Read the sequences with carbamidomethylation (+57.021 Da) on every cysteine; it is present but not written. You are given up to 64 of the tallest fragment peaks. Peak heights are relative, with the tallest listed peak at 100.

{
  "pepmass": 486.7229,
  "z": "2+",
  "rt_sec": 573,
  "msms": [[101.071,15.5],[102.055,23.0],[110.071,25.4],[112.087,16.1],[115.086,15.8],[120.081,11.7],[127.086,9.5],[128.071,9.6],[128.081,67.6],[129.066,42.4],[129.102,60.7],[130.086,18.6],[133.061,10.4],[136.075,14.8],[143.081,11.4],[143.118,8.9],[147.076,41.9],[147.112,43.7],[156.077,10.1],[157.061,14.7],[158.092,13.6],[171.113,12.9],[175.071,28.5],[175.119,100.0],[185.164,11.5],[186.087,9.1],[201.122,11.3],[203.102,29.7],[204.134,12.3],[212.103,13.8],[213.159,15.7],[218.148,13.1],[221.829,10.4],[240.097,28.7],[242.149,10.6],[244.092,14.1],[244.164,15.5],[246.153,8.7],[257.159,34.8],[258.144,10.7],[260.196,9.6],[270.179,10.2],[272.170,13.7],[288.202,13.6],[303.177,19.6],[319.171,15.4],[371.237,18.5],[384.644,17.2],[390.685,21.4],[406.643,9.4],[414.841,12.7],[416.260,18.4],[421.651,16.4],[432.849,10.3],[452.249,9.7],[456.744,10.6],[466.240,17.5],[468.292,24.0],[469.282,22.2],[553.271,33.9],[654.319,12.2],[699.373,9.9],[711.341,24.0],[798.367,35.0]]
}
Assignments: 175.119: y1+, 319.171: y3+, 466.240: y4+, 553.271: y5+, 654.319: y6+, 711.341: y7+, 798.367: y8+, 175.071: b2+, 158.092: y1-NH3+, 390.685: y8-H2O++, 157.061: b2-H2O+, 244.092: b3-H2O+, 147.076: a2+, 112.087: imm(R-NH3), 120.081: imm(F)
Interpretation: SSSGTSFSGR (99%)
Modified residues: none
Chemical formula: C38H61N13O17
Calculated mass: 971.4308 Da
Precursor mass error: +0.4 ppm
Share of listed intensity explained: 31%
From protein: Nuclear pore complex protein Nup153 (NUP153, P49790)
Protein positions: 1456-1465
Observed mass: 971.431 Da
Termini: one end was not made by the enzyme
Order taken from the database: S8-G9

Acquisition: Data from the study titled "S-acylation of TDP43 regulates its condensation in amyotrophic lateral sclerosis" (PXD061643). The biological source of the sample is Homo sapiens. Experimental condition: strain: SH-SY5Y; material: cells; genotype: TurboID-TDP43 wild type; extract: streptavidin pull-down. Proteolytic enzyme: trypsin. Which instrument and fragmentation? Q Exactive and HCD.